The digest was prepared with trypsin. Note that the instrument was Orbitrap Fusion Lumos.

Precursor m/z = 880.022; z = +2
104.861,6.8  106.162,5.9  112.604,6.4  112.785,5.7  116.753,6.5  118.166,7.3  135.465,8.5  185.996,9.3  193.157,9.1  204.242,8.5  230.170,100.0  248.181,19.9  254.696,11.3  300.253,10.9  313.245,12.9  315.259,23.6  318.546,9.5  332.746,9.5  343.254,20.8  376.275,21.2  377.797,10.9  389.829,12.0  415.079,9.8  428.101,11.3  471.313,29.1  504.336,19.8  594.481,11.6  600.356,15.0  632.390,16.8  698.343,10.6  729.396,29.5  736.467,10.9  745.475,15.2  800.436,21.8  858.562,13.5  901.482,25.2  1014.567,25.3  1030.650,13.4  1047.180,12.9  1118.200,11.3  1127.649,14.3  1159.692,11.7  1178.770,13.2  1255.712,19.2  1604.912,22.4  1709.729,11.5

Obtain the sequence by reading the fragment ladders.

Neutral precursor mass: 1758.029 Da, from m/z 880.022 at charge 2+.

Take water plus a proton (19.018) as the start and read the y series from the C-terminus:
y1 376.275: +357.257 = K(+229.16)
y2 504.336: +128.061 = Q
y3 632.390: +128.054 = Q
y4 745.475: +113.085 = L/I
y5 858.562: +113.087 = L/I
y7 1030.650: +172.088 = a gap, perhaps A + T
y8 1159.692: +129.042 = E
Last y ion to whole peptide (MH+): 599.34 = residues left unassigned

b series, N-terminal residue first, counted from a proton (1.007):
b1 343.254: +342.247 = L/I with the terminal +229.16
b2 471.313: +128.059 = Q
b3 600.356: +129.043 = E
b4 729.396: +129.040 = E
b5 800.436: +71.040 = A
b6 901.482: +101.046 = T
b7 1014.567: +113.085 = L/I
b8 1127.649: +113.082 = L/I
b9 1255.712: +128.063 = Q
Mass difference, last b ion to MH+ minus H2O: 485.31 = a gap, perhaps K(+229.16) + Q

The spectrum is assigned to [TMT6plex]-LQEEATLLQQK[TMT6plex], calculated mass 1758.029 Da. Caveat: nothing in these steps tells L from I.

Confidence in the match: 99%
Interpreted peaks:
- cleaved tag, 230.170
- a(1), 315.259
- b(1), 343.254
- y(1), 376.275
- b(2), 471.313
- y(2), 504.336
- b(3), 600.356
- y(3), 632.390
- b(4), 729.396
- y(4), 745.475
- b(5), 800.436
- y(5), 858.562
- b(6), 901.482
- b(7), 1014.567
- y(7), 1030.650
- b(8), 1127.649
- y(8), 1159.692
- b(9), 1255.712